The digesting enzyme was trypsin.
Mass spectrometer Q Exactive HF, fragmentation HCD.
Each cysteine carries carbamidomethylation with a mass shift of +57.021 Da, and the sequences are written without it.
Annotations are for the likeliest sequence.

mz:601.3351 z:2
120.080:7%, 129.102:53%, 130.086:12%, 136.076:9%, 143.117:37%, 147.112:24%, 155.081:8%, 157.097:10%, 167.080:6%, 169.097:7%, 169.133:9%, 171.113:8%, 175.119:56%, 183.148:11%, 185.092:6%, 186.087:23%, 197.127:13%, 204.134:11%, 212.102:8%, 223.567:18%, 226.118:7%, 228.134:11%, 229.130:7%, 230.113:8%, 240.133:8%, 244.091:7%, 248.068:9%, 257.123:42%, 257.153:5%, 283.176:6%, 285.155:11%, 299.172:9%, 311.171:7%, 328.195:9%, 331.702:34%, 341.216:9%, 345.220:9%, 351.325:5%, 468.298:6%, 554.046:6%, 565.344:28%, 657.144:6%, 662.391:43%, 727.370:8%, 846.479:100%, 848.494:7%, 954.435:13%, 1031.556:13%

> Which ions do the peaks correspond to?
129.10 [VG-CO internal], 143.12 [a2], 157.10 [VG internal], 167.08 [PS-H2O internal], 169.10 [AP internal], 169.13 [PV-CO internal], 171.11 [b2], 175.12 [y1], 185.09 [PS internal], 186.09 [GGA internal], 197.13 [PV internal], 226.12 [GAP internal], 228.13 [b3], 285.16 [b4], 331.70 [y6^2], 565.34 [y5], 662.39 [y6], 846.48 [y8], 1031.56 [y11]

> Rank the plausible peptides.
AVGGAPSPPPPVR
Confidence in the match: very high

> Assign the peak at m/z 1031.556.
The peak at m/z 1031.556 belongs to y11, i.e. the last 11 residues (GGAPSPPPPVR), charge 1+.

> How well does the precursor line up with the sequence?
Theory gives m/z 601.3380; the error is then -4.9 ppm.